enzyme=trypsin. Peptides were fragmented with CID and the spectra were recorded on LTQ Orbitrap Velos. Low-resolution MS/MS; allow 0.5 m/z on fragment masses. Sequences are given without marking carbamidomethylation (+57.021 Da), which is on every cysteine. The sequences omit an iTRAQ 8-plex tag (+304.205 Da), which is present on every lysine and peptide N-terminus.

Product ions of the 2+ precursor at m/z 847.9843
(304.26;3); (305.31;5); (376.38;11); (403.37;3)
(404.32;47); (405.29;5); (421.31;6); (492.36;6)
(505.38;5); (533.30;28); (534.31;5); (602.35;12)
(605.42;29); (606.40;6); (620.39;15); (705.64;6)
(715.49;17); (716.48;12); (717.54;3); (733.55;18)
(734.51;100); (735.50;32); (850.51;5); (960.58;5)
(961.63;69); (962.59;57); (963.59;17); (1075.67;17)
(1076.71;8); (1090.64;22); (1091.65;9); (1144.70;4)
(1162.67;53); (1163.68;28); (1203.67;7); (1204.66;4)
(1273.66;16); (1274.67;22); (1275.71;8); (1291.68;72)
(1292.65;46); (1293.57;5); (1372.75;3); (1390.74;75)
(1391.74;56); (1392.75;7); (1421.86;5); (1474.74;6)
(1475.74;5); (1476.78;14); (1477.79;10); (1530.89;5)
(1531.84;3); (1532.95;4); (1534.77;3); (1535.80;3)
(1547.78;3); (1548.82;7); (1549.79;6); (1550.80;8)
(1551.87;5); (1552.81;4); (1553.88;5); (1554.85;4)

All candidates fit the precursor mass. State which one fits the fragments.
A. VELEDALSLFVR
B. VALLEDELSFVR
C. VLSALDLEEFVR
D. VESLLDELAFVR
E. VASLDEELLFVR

D: VESLLDELAFVR. Compare the matched b and y ions: 11 for A, 5 for B, 6 for C, 17 for D and 6 for E.

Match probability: 99%
Peaks accounted for: 421.31 -> y3 +FVR, 492.36 -> y4 +A, 605.42 -> y5 +L, 734.51 -> y6 +E, 962.59 -> y8 +LD, 1075.67 -> y9 +L, 1162.67 -> y10 +S, 1291.68 -> y11 +E, 404.32 -> b1 +V, 533.30 -> b2 +E, 620.39 -> b3 +S, 733.55 -> b4 +L, 961.63 -> b6 +LD, 1090.64 -> b7 +E, 1203.67 -> b8 +L, 1421.86 -> b10 +AF, 403.37 -> y3-H2O, 1144.70 -> y10-H2O, 1273.66 -> y11-H2O, 602.35 -> b3-H2O, 715.49 -> b4-H2O, 376.38 -> a1, 505.38 -> a2, 1274.67 -> b9 or y11-NH3, 405.29 -> b1 isotope, 534.31 -> b2 isotope, 606.40 -> y5 isotope, 735.50 -> y6 isotope, 963.59 -> y8 isotope, 1076.71 -> y9 isotope, 1091.65 -> b7 isotope, 1163.68 -> y10 isotope, 1204.66 -> b8 isotope, 1292.65 -> y11 isotope